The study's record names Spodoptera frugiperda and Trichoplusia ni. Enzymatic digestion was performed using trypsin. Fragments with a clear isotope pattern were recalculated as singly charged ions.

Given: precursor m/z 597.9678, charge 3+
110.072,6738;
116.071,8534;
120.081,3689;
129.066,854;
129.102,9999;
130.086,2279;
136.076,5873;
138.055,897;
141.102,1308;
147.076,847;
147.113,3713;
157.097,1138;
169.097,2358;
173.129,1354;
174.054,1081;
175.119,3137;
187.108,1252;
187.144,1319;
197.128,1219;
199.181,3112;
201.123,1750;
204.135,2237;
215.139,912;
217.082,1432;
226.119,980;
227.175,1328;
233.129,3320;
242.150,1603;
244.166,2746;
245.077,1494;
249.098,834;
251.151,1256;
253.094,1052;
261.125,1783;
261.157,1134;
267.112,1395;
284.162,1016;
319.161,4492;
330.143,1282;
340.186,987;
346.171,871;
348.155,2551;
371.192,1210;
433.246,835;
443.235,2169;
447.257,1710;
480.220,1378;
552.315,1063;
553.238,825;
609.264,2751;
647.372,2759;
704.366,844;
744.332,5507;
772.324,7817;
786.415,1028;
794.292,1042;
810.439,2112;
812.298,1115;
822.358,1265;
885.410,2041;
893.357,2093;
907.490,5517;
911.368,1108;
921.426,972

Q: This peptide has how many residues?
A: 16 residues long.

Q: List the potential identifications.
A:
1. GVAHDEYIPYSIKN(+0.98)GK (prob. 99%)

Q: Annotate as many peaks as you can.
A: 147.11 is y1, 204.14 is y2, 319.16 is y3, 447.26 is y4, 647.37 is y6, 810.44 is y7, 907.49 is y8, 157.10 is b2, 480.22 is b5, 609.26 is b6, 772.32 is b7, 885.41 is b8, 130.09 is y1-NH3, 187.11 is y2-NH3, 129.10 is a2, 744.33 is a7, 173.13 is internal-SI-CO, 201.12 is internal-SI, 217.08 is internal-DE-CO, 233.13 is internal-PY-CO, 245.08 is internal-DE, 253.09 is internal-HD, 261.13 is internal-PY, 330.14 is internal-PYS-H2O, 348.16 is internal-PYS, 704.37 is internal-PYSIKN(+0.98), 110.07 is imm. H, 136.08 is imm. Y

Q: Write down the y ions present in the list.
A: y1, y2, y3, y4, y6, y7 and y8.

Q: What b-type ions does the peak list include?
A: b2, b5, b6, b7 and b8.